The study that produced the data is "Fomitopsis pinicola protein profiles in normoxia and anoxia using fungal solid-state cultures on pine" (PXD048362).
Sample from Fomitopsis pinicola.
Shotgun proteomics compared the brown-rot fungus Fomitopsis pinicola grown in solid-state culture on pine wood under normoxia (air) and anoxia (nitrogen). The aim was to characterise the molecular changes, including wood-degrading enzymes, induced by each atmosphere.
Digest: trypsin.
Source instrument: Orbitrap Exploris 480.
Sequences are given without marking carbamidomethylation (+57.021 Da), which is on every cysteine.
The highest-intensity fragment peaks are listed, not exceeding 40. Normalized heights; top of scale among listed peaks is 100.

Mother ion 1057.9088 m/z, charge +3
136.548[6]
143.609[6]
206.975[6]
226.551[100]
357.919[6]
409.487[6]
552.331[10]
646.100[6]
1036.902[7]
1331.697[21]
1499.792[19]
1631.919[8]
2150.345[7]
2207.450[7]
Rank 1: QRPGIPPLLTGGLM[Oxidation]PQPAPASQFTNVIAQR (0.60) or something unlisted (0.40)
Precursor neutral mass: 3170.705 Da
Ion assignments:
  1331.697 y12
  1499.792 y14
  552.331 b5